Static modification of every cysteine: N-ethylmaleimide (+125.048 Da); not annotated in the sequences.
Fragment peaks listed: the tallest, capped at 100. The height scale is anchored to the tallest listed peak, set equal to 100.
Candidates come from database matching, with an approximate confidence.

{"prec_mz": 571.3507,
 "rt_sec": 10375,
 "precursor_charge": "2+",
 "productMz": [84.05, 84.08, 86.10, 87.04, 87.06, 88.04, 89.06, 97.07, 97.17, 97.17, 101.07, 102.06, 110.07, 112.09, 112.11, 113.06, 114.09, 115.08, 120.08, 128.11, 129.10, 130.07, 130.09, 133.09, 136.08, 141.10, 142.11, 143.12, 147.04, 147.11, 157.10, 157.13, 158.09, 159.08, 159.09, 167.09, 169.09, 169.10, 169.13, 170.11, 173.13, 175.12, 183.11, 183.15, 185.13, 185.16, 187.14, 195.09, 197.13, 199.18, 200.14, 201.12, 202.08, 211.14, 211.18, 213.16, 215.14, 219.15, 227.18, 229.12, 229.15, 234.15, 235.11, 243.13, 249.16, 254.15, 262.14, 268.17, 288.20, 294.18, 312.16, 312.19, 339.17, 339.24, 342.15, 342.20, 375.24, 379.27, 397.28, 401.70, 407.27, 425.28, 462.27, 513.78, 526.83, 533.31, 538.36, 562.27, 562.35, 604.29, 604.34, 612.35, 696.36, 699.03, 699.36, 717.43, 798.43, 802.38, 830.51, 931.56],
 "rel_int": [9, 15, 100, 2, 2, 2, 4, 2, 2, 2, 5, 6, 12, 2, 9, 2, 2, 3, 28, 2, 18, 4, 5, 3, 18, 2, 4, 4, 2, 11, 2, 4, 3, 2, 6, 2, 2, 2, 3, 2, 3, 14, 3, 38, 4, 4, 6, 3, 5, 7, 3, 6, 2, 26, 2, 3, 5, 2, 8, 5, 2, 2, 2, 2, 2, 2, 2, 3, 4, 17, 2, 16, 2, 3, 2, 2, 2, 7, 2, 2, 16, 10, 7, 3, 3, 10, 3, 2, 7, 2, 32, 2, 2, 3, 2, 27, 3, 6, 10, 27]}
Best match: (+26.02)-ALTLIAASSLR (85%)
Modified residues: an acetaldehyde adduct on the N-terminus; Calculated mass: 1140.6867 Da; Backbone bonds with an ion: 9 of 10; Species: Drosophila melanogaster; Neutral mass: 1140.687 Da
Explained peaks: immonium L/I = 86.10; immonium R-NH3 = 112.09; internal IA-CO = 157.13; y1-NH3 = 158.09; internal AS = 159.08; internal SL-CO = 173.13; y1 = 175.12; internal SL-H2O = 183.11; a2 = 183.15; internal IA = 185.13; internal LT-CO = 187.14; internal LT-H2O = 197.13; internal LI-CO = 199.18; internal SL = 201.12; b2 = 211.14; internal LT = 215.14; internal LI = 227.18; y2 = 288.20; b3-H2O = 294.18; b3 = 312.19; y3 = 375.24; a4 = 397.28; b4-H2O = 407.27; b4 = 425.28; y4 = 462.27; y5 = 533.31; b5 = 538.36; parent-H2O++ = 562.35; y6 = 604.34; y7 = 717.43; y8 = 830.51; y9 = 931.56

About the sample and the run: Sampled organism(s): Drosophila melanogaster. Sample details: strain: S2R+; material: cells; genotype: control knockdown (lacZ dsRNA). The enzyme used for digestion was trypsin. Acquisition: HCD on Q Exactive Plus.